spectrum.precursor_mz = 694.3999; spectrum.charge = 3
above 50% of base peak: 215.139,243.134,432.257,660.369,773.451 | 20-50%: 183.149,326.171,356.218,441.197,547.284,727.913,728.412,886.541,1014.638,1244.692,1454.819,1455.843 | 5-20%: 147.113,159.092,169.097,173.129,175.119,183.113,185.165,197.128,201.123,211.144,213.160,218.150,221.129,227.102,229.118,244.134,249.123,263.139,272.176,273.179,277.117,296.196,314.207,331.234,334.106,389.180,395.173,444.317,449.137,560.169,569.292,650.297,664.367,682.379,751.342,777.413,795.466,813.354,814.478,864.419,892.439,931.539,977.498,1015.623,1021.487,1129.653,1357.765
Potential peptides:
1. LELVTAPLDDKLILDGVTR - 99%
Monoisotopic mass: 2080.1780 Da; Explained intensity: 70%; Bond coverage: 13 of 18; Source protein: Branched-chain-amino-acid aminotransferase (MMYC01_209154, A0A175VSQ7); Residues: 298-316; Taxon: Madurella mycetomatis; Precursor neutral mass: 2080.178 Da; Residues whose order the peaks leave open: L1-E2, V4-A6, G16-T18
Identified fragments:
internal AP: 169.097
internal VT-CO: 173.129
y1: 175.119
internal VT-H2O: 183.113
internal PL-CO: 183.149
internal LV-CO: 185.165
internal VT: 201.123
internal PL: 211.144
internal LV: 213.160
a2: 215.139
internal LD: 229.118
b2: 243.134
internal LVT-H2O: 296.196
internal LVT: 314.207
internal PLD: 326.171
b3: 356.218
y4: 432.257
internal PLDD: 441.197
y5: 547.284
internal PLDDK: 569.292
y6: 660.369
internal PLDDKL: 682.379
y13^2: 727.913
y13^2 13C: 728.412
y7: 773.451
y8: 886.541
y9: 1014.638
y10: 1129.653
y11: 1244.692
y12: 1357.765
y13: 1454.819
Apparently also in the isolation window: KDYWGYTFEDSMDLIAK/3 at m/z 694.66, with y1 147.113, y2 218.150, y3 331.234, y4 444.317, b5 650.297, y7 777.413, b6 813.354, y8 892.439, y9 1021.487

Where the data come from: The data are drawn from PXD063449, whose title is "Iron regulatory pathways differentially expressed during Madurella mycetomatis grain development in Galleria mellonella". The origin of the sample is Madurella mycetomatis. Mycelia grown 7 days in iron-deplete medium, ground in liquid nitrogen, SDS lysis, FASP tryptic digest; 250 ng peptides on Dionex RSLCnano with Q Exactive, 2 h 13 min gradient, Top15 DDA; Proteome Discoverer search. Sample conditions: strain: MM55; material: mycelia; treatment: iron limitation; time: 7 days; medium: iron-deplete yeast nitrogen base with glucose and glutamine, pH 6.5; extract: SDS lysate, FASP tryptic digest. Protein cleavage by trypsin. Fragment spectra were generated by HCD and measured on Q Exactive.